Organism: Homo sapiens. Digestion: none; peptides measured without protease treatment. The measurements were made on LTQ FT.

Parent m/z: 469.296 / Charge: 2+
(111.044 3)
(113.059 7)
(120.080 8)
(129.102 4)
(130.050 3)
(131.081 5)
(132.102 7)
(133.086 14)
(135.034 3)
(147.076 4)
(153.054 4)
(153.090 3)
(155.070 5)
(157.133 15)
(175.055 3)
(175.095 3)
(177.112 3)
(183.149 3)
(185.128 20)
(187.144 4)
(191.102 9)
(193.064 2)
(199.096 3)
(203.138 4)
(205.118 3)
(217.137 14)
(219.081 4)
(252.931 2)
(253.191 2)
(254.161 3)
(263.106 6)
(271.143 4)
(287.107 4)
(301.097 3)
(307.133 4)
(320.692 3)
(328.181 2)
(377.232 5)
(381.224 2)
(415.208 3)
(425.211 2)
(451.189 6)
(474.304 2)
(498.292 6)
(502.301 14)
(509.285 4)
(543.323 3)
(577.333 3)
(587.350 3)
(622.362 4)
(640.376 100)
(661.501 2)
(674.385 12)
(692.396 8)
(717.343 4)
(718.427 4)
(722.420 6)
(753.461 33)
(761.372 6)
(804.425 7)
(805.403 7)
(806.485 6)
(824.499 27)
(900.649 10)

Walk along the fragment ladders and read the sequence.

Precursor (2+) at m/z 469.296: neutral mass 936.577 Da.

y-ion ladder, read starting at the C-terminus, from H2O plus a proton (19.018):
y1 132.102: +113.084 = L/I
y2 203.138: +71.036 = A
y? 543.323: +340.185 = an unread stretch
y? 640.376: +97.053 = P
y? 753.461: +113.085 = L/I
y? 824.499: +71.038 = A
Mass difference, last y ion to MH+: 113.09 = L/I

The b ladder begins at 1.007 (a proton) and is read from the N-terminus:
b2 185.128: +184.121 = a gap that could be A + L/I
b? 806.485: +621.357 = an unread stretch
Interval from the last b ion to the full peptide (MH+ less H2O): 113.09 = L/I

These singly charged ions give only part of the sequence: LALP<340.185>AL. L stands for leucine or isoleucine, which have the same mass.

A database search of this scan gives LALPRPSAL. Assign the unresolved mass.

Gap 340.185 -> RPS (340.186)
Total: 936.576 Da calculated, 936.577 Da from the precursor.

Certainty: very high, 99%
Matched peaks: 640.376 -> y6 | 753.461 -> y7 | 824.499 -> y8 | 185.128 -> b2 | 157.133 -> a2 | 132.102 -> y1 | 806.485 -> b8 | 377.232 -> y7++ | 622.362 -> y6-H2O | 509.285 -> PRPSA internal | 203.138 -> y2 | 718.427 -> b7-NH3 | 254.161 -> PR internal | 320.692 -> y6++ | 543.323 -> y5